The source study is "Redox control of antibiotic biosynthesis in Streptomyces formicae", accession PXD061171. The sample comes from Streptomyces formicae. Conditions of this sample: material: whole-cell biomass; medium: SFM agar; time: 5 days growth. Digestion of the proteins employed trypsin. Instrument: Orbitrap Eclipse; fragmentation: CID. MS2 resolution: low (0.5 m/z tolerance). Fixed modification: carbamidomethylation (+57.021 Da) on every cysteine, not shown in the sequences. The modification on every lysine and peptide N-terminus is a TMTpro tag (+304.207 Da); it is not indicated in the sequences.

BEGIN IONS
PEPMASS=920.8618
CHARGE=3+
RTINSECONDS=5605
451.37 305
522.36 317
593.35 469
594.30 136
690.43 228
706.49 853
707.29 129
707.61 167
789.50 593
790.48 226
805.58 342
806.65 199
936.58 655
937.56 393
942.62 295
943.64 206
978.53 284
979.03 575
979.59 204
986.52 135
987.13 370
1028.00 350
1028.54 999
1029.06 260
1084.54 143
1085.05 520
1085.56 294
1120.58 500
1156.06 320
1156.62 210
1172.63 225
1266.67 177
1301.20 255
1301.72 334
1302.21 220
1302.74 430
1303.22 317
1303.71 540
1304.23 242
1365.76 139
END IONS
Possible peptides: {"LNSAVFPGFQGGPLEHVIAAK": "very high, 99%"}
Modifications: only the fixed ones
Molecular formula: C116[13C]14H204N28[15N]4O33
Calculated mass: 2759.5620 Da
Bond coverage: 11 of 20
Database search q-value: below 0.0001
Species: Streptomyces formicae
Residues whose order the peaks leave open: N2-A4, P7-Q10, G11-E15
Peak labels: 451.37 [y1]; 522.36 [y2]; 593.35 [y3]; 594.30 [y3 13C]; 690.43 [b4]; 706.49 [y4]; 707.29 [y4 13C]; 789.50 [b5]; 790.48 [b5 13C]; 805.58 [y5]; 806.65 [y5 13C]; 936.58 [b6]; 937.56 [b6 13C]; 942.62 [y6]; 943.64 [y6 13C]; 978.53 [b16^2]; 986.52 [y16^2]; 1028.54 [b17^2]; 1085.05 [b18^2]; 1120.58 [b19^2]; 1156.06 [b20^2]; 1172.63 [y20^2]; 1365.76 [b10]